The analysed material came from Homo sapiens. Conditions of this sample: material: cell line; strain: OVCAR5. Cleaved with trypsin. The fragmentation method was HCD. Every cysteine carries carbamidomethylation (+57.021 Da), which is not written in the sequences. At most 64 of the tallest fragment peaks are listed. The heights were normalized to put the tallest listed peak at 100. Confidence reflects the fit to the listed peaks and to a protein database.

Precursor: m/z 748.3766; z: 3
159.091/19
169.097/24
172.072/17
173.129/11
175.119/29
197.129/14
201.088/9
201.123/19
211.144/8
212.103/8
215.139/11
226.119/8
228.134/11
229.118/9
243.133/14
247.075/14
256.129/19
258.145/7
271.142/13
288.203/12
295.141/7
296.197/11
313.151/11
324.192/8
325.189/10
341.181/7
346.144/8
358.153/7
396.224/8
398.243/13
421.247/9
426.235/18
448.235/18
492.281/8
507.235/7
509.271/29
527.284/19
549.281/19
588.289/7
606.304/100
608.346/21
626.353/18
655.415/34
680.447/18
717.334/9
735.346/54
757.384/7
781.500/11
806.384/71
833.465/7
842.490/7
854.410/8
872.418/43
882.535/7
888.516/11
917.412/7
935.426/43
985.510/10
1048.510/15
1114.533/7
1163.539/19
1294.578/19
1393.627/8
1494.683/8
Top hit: [-17.0265]-QLVPASGLTVMDLEAEGTCLR
Posterior probability: 99%
Runners-up: nothing close
Formula: C95H159N25O33S2 | Bond coverage: 15 of 20 | Precursor neutral mass: 2242.108 Da | Residues whose order the peaks leave open: Q1-V3, S6-L8, T9-V10
What each peak is: {"y5": 606.304, "y7": 806.384, "y6": 735.346, "y8": 935.426, "y1": 175.119, "int. PA": 169.097, "y4": 549.281, "int. TV": 201.123, "int. PAS": 256.129, "y10": 1163.539, "int. PASGLT": 527.284, "y11": 1294.578, "int. PASGL": 426.235, "y3": 448.235, "y9": 1048.510, "a2": 197.129, "int. LE": 243.133, "int. MD": 247.075, "y2": 288.203, "int. PASG": 313.151, "int. TV-CO": 173.129, "int. LT": 215.139, "a3": 296.197, "int. EA": 201.088, "y6-H2O": 717.334, "b4": 421.247, "int. DL": 229.118, "b3": 324.192, "y13": 1494.683, "int. VMD": 346.144, "b5": 492.281, "int. SGL": 258.145, "y8-H2O": 917.412, "y5-NH3^2": 295.141, "y5-H2O": 588.289}